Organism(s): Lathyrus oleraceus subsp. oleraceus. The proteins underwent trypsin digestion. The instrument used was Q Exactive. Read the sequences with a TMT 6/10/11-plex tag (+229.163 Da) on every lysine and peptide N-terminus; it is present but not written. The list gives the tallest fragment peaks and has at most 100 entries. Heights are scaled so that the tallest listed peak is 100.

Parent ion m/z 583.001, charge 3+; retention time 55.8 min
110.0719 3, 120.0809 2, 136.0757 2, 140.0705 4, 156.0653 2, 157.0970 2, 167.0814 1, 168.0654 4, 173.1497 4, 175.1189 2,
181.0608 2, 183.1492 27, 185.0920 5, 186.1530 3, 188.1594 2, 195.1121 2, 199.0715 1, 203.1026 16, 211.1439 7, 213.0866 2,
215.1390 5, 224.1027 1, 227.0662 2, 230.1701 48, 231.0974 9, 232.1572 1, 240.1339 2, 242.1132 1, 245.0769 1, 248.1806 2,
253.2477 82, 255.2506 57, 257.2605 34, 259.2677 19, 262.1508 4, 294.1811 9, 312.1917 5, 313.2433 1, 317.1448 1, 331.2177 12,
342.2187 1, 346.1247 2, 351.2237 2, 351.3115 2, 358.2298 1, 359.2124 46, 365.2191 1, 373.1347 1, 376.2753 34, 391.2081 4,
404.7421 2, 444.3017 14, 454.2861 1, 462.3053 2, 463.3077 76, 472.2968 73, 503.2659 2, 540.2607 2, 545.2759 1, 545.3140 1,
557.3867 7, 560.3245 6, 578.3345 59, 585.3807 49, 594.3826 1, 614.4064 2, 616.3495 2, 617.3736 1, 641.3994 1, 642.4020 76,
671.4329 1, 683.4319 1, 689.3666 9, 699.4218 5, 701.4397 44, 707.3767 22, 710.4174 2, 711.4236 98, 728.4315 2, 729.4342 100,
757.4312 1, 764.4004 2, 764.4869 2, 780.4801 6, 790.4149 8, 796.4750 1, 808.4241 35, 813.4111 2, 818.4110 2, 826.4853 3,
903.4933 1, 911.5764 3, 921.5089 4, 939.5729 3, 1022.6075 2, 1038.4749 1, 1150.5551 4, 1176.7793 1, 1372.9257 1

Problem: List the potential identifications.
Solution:
* ELLGSPITEDSK, 99%

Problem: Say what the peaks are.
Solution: 729.43 [b5], 711.42 [b5-H2O], 642.40 [b4], 463.31 [y2], 472.30 [b2], 578.33 [y3], 585.38 [b3], 230.17 [tag ion], 359.21 [b1], 701.44 [a5], 808.42 [y5], 376.28 [y1], 183.15 [PI-CO internal], 707.38 [y4], 203.10 [TE-CO internal], 444.30 [a2], 331.22 [a1], 294.18 [PIT-H2O internal], 231.10 [TE internal], 689.37 [y4-H2O], 790.41 [y5-H2O], 557.39 [a3], 211.14 [PI internal], 560.32 [y3-H2O], 312.19 [PIT internal], 215.14 [IT internal], 185.09 [SP internal], 921.51 [y6], 911.58 [a7], 939.57 [b7], 826.49 [b6], 227.07 [ED-H2O internal], 346.12 [TED internal], 614.41 [a4], 213.09 [TE-H2O internal], 1022.61 [b8-H2O], 157.10 [SP-CO internal], 167.08 [SP-H2O internal], 903.49 [y6-H2O], 232.16 [y2++], 454.29 [b2-H2O], 245.08 [ED internal], 242.11 [GSP internal], 224.10 [GSP-H2O internal]

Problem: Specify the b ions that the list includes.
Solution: b1, b2, b3, b4, b5, b6 and b7.

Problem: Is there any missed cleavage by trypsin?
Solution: Zero missed sites.

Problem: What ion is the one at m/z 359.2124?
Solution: The peak at m/z 359.2124 belongs to b1, i.e. the first residue (E), charge 1+.

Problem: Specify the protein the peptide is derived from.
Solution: Aminopeptidase (KIW84_051242, A0A9D4WJM1, Pisum sativum), residues 569 to 580 (other genes whose proteins hold it: 5).